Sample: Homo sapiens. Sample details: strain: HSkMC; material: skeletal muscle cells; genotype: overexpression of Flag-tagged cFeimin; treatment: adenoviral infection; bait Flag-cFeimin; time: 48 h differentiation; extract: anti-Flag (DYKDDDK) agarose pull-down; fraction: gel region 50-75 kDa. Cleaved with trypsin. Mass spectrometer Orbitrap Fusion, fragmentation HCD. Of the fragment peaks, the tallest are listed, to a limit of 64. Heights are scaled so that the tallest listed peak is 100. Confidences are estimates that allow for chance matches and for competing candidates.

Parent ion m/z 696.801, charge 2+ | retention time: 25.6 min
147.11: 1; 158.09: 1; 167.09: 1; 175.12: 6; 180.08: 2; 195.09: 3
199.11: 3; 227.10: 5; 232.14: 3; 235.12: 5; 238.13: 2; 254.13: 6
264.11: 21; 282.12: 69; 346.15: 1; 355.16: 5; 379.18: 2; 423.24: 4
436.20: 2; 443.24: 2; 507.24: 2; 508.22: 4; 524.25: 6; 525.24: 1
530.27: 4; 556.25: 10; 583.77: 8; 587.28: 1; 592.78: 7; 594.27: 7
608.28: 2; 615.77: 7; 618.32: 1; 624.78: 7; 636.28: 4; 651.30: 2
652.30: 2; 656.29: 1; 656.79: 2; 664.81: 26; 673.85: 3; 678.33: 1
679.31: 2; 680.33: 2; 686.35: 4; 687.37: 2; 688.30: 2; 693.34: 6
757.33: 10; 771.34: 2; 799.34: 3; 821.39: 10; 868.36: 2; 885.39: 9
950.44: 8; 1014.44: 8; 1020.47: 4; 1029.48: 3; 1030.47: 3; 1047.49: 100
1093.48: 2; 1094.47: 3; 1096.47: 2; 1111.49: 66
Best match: SGHPEQYSAGM[Oxidation]GR (almost certain, 99%)
Modifications: oxidation on M11
Calculated monoisotopic mass: 1391.5888 Da
Matched intensity: 89%
Protein's organism: Homo sapiens
Measured neutral mass: 1391.587 Da
Order not shown by the fragments: S1-G2
Peaks accounted for: 158.09: y1-NH3, 167.09: int(GH-CO), 175.12: y1, 195.09: int(GH), 199.11: int(PE-CO), 227.10: int(PE), 232.14: y2, 235.12: int(HP), 254.13: a3, 264.11: b3-H2O, 282.12: b3, 355.16: int(PEQ), 379.18: b4, 436.20: y4, 443.24: y5-CH4SO, 507.24: y5, 508.22: b5, 524.25: y10-CH4SO^2+, 530.27: y6-CH4SO, 556.25: y10^2+, 592.78: y11-CH4SO^2+, 594.27: y6, 608.28: a6, 615.77: y11-H2O^2+, 624.78: y11^2+, 636.28: b6, 664.81: precursor-CH4SO^2+, 688.30: precursor-NH3^2+, 693.34: y7-CH4SO, 757.33: y7, 771.34: a7, 799.34: b7, 821.39: y8-CH4SO, 868.36: b8-H2O, 885.39: y8, 950.44: y9-CH4SO, 1014.44: b10, 1047.49: y10-CH4SO, 1093.48: y10-H2O, 1094.47: y10-H2O isotope, 1111.49: y10